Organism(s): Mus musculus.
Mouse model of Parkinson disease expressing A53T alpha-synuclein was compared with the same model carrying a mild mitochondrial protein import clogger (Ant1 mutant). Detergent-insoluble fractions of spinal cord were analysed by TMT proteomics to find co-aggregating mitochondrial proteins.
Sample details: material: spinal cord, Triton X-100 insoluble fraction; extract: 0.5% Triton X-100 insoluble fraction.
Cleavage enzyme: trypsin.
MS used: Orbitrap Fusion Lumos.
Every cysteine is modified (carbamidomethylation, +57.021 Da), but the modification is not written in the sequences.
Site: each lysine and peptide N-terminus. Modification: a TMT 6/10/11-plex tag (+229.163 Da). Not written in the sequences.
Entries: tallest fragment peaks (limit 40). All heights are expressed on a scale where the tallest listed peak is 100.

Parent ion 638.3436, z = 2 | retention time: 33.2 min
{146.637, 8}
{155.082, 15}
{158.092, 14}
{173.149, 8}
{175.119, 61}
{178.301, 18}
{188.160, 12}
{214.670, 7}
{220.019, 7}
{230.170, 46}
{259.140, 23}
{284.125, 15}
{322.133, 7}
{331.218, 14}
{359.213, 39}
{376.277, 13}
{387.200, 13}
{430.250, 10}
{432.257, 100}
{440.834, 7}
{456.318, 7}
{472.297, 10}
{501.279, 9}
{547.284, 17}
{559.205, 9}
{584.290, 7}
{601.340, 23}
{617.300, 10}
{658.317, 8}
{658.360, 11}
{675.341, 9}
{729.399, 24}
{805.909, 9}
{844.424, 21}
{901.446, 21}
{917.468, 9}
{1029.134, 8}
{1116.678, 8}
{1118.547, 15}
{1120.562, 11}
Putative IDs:
1) EIEQN(+0.98)GVTR (confidence 99%)
PTMs: deamidation on N5
Chemical formula: C50[13C]4H91N14[15N]O20
Calculated mass: 1274.6669 Da
Precursor mass error: +4.5 ppm
Explained intensity: 64%
Protein: Transmembrane and coiled-coil domain protein 3 (Tmcc3, Q8R310)
Order not fixed by the main ion series: V7-T8
Peak assignments:
ion	m/z
y1-NH3	158.092
y1	175.119
whole tag	230.170
y2-NH3	259.140
a1	331.218
b1	359.213
y4	432.257
b2	472.297
y5	547.284
b3	601.340
y6-NH3	658.317
y6	675.341
b4	729.399
b5	844.424
b6	901.446
y8	917.468